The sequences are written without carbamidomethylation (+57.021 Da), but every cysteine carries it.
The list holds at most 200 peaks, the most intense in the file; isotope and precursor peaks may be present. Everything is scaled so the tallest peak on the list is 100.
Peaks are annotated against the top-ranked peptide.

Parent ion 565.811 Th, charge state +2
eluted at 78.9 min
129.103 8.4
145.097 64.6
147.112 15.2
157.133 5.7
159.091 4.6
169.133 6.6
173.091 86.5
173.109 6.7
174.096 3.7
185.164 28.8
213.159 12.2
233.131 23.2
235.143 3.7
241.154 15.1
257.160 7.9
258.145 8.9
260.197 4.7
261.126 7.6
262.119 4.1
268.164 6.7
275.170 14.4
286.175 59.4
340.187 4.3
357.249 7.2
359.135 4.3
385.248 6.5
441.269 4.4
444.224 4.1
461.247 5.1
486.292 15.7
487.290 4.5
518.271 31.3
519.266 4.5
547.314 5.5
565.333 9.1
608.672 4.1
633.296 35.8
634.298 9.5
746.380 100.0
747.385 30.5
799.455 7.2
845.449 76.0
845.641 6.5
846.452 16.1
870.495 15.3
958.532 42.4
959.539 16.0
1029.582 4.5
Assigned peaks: y1-H2O = 129.103, a2 = 145.097, y1 = 147.112, imm W = 159.091, b2 = 173.091, b2+i = 174.096, int. LV-CO = 185.164, int. LV = 213.159, y2-H2O = 257.160, y2-NH3 = 258.145, b3-H2O = 268.164, y2 = 275.170, b3 = 286.175, int. DGW = 359.135, int. LVLD = 441.269, y3-NH3 = 444.224, y3 = 461.247, y4 = 518.271, y5 = 633.296, y5+i = 634.298, y6 = 746.380, y6+i = 747.385, y7 = 845.449, y7+i = 846.452, y8 = 958.532, y8+i = 959.539
Call: TALVLDGWQK
Confidence in the match: 0.99
Alternatives: nothing close
Theoretical neutral mass: 1129.6132 Da
Share of listed intensity explained: 80%
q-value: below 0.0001
Precursor neutral mass: 1129.607 Da

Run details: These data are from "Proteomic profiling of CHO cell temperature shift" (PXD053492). The sample comes from Cricetulus griseus. Sample conditions: strain: CHO-K1 (monoclonal antibody producing); material: cells; medium: SFM-II; treatment: temperature shift to 31 °C. Protein digestion was performed with trypsin. Instrument: Orbitrap Eclipse (fragmentation by HCD).